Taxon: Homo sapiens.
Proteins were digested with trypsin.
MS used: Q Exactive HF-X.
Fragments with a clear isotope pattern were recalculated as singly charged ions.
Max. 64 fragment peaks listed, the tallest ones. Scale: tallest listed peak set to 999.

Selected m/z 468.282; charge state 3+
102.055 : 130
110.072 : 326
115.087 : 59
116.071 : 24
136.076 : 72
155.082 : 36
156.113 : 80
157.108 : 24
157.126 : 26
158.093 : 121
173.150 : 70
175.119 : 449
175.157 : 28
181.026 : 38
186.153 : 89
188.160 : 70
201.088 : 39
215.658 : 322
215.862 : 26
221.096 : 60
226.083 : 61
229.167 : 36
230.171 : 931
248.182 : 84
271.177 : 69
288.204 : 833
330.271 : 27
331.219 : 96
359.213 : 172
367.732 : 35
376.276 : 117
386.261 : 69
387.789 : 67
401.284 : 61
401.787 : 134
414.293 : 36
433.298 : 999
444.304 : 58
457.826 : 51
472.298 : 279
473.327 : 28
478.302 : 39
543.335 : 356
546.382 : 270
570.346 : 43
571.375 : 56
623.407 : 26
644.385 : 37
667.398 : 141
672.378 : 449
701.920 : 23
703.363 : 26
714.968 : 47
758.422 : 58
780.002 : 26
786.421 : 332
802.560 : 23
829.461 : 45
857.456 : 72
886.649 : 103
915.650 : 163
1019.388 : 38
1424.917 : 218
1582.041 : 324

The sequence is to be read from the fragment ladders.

The precursor has m/z 468.282 and charge 3+, which gives a neutral mass of 1401.824 Da.

y ions read from the C-terminal end; the starting point is water plus a proton (19.018):
y1 376.276: +357.258 = K(+229.16)
y2 433.298: +57.022 = G
y3 546.382: +113.084 = L/I
MH+ - last y ion: 856.45 = unidentified residues

b series | from N-terminus | start H+ (1.007):
b1 359.213: +358.206 = E with the terminal +229.16
b2 472.298: +113.085 = L/I
b3 543.335: +71.037 = A
b4 672.378: +129.043 = E
b5 786.421: +114.043 = N
b6 857.456: +71.035 = A
Delta (MH+ - H2O - last b): 527.36 = unidentified residues

The match is (+229.16)-EIAENALGK(+229.16) (calculated mass 1401.823 Da). Caveat: nothing in these steps tells L from I.

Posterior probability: 0.99
Fragment ions: 102.06 -> E immonium, 230.17 -> intact tag, 331.22 -> a1, 359.21 -> b1, 376.28 -> y1, 433.30 -> y2, 444.30 -> a2, 472.30 -> b2, 543.34 -> b3, 546.38 -> y3, 644.39 -> a4, 672.38 -> b4, 701.92 -> p 2+, 758.42 -> a5, 786.42 -> b5, 829.46 -> a6, 857.46 -> b6